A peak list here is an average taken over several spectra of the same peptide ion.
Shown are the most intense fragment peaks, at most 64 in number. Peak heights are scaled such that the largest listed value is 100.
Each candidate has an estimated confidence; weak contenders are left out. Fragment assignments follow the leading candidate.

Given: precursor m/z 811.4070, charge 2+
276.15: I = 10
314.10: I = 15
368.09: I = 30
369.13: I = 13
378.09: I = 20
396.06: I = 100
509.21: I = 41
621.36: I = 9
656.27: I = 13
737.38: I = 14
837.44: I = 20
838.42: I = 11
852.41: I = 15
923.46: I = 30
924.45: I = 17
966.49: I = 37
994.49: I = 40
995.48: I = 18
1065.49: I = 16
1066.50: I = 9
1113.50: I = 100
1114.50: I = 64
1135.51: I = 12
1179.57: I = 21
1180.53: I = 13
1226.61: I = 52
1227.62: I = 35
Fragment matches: 737.38 [y7], 852.41 [y8 +D], 923.46 [y9 +A], 994.49 [y10 +A], 1065.49 [y11 +A], 1179.57 [y12 +N], 314.10 [b3 +AEL], 621.36 [y6-NH3], 966.49 [b10-H2O], 924.45 [y9 13C], 995.48 [y10 13C], 1066.50 [y11 13C], 1180.53 [y12 13C]
Peptide: AELENAAADVSGLFSK
Match probability: 0.90
Mods: none; Monoisotopic mass: 1620.7995 Da; Share of listed intensity explained: 33%; Backbone bonds with an ion: 7 of 15

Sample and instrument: The biological source of the sample is Zea mays. Note that fragmentation was by HCD. Expect fragment mass errors of up to 0.5 m/z.